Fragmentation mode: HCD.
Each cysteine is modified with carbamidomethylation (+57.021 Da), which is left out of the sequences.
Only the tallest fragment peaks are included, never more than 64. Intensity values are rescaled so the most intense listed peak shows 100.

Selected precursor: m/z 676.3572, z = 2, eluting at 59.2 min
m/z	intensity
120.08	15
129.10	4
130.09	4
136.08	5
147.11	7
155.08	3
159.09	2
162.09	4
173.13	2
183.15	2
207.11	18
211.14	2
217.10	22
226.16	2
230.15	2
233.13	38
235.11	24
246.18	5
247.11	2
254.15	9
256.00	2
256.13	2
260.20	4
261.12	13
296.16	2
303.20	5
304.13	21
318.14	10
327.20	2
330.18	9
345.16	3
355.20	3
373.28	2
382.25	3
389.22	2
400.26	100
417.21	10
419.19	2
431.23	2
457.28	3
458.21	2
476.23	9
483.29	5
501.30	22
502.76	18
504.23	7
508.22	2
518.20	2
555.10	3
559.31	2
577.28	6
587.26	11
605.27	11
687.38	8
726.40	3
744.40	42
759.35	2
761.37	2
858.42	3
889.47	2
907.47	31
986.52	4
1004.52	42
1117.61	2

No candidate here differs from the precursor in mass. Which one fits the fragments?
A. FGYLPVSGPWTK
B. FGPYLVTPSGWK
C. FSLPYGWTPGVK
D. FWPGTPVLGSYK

Answer: C
b and y ion matches: 1 for A, 1 for B, 13 for C and 1 for D.

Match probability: 99%
Peaks accounted for:
y1	147.11
y2	246.18
y3	303.20
y4	400.26
y5	501.30
y6	687.38
y7	744.40
y8	907.47
y9	1004.52
y9²⁺	502.76
y10	1117.61
y10²⁺	559.31
b2	235.11
y1-H2O	129.10
y1-NH3	130.09
y4-H2O	382.25
y5-H2O	483.29
y7-H2O	726.40
y9-H2O	986.52
b2-H2O	217.10
b3-H2O	330.18
a2	207.11
PG internal	155.08
LP-CO internal	183.15
LP internal	211.14
PY-CO internal	233.13
PGV internal	254.15
TPG internal	256.13
PY internal	261.12
PYG internal	318.14
GWT internal	345.16
TPGV internal	355.20
LPYG internal	431.23
PYGW internal	504.23
YGWT internal	508.22
PYGWT internal	605.27
immonium F	120.08
immonium Y	136.08
immonium W	159.09